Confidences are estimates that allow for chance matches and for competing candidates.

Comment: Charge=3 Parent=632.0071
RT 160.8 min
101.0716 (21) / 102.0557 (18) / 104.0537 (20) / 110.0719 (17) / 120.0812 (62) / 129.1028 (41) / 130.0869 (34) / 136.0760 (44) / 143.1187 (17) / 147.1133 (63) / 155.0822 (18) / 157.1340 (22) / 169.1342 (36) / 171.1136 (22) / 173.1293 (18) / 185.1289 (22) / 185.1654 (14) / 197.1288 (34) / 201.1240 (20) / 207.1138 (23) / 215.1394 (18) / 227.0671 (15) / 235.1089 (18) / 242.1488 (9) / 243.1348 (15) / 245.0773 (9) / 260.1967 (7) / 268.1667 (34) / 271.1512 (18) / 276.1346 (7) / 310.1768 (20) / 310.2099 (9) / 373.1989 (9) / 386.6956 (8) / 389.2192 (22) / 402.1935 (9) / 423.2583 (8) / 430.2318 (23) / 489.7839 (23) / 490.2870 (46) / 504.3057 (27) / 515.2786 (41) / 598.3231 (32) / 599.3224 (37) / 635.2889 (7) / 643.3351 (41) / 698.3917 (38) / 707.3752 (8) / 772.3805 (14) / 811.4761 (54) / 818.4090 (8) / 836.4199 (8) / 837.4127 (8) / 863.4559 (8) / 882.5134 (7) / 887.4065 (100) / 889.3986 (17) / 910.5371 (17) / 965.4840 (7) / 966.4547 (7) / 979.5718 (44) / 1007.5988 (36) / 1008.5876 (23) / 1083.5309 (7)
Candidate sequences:
  NRMLQEDPVLFQLYK (0.99)
Elemental formula: C86H136N22O24S
Calculated mass: 1892.9819 Da
Share of listed intensity explained: 59%
Backbone bonds with an ion: 12 of 14
Protein match: General transcription factor IIH subunit 1 (GTF2H1, P32780)
Location: 115-129
Residues whose order the peaks leave open: N1-R2, F11-Q12
Peak labels:
  147.1133 y1+
  310.1768 y2+
  423.2583 y3+
  698.3917 y5+
  811.4761 y6+
  910.5371 y7+
  1007.5988 y8+
  504.3057 y8++
  271.1512 b2+
  402.1935 b3+
  515.2786 b4+
  643.3351 b5+
  772.3805 b6+
  386.6956 b6++
  887.4065 b7+
  1083.5309 b9+
  129.1028 y1-H2O+
  130.0869 y1-NH3+
  966.4547 b8-H2O+
  169.1342 internal PV-CO
  197.1288 internal PV
  227.0671 internal ED-H2O
  242.1488 internal LQ
  245.0773 internal ED
  276.1346 internal FQ
  389.2192 internal LFQ
  101.0716 immonium Q
  102.0557 immonium E
  104.0537 immonium M
  120.0812 immonium F
  136.0760 immonium Y

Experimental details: The sample analysed here came from Homo sapiens. Conditions of this sample: method: Q Exactive, LC-MS/MS. The enzyme used for digestion was trypsin. Tandem mass spectra were obtained by HCD.